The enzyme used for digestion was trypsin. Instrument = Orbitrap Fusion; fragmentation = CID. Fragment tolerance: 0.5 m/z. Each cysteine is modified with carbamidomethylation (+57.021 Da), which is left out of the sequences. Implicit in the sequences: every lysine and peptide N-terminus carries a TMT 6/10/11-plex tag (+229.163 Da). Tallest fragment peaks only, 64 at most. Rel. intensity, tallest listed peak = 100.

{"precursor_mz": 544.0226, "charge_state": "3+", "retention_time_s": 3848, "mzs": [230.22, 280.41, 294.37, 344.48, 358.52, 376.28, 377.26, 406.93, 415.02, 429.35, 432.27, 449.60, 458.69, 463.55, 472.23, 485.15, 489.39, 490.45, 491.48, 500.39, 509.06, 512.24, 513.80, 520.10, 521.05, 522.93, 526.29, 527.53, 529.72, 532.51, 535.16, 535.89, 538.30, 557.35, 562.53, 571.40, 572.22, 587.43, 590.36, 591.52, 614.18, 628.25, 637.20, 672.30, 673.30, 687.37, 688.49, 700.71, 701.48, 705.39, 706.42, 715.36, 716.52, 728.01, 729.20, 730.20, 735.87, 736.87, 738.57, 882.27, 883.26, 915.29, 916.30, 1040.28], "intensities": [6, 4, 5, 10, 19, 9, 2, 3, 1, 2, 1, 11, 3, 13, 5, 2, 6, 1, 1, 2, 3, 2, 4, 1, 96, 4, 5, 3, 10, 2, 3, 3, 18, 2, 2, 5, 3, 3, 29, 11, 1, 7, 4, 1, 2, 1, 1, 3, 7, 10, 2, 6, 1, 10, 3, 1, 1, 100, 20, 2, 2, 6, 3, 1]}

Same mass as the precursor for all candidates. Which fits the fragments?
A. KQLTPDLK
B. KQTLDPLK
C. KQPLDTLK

Option C. Series b and y, matched ions: 13 for A, 12 for B and 16 for C.

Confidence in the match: near certain
Identified fragments: 376.28 -> y1 | 489.39 -> y2 | 590.36 -> y3 | 705.39 -> y4 | 587.43 -> b1 | 294.37 -> b1++ | 715.36 -> b2 | 358.52 -> b2++ | 406.93 -> b3++ | 463.55 -> b4++ | 521.05 -> b5++ | 571.40 -> b6++ | 344.48 -> y4-H2O++ or y4-NH3++ | 449.60 -> y6-H2O++ or y6-NH3++ | 538.30 -> precursor-H2O+++ | 377.26 -> y1 13C | 490.45 -> y2 13C | 591.52 -> y3 13C | 706.42 -> y4 13C | 716.52 -> b2 13C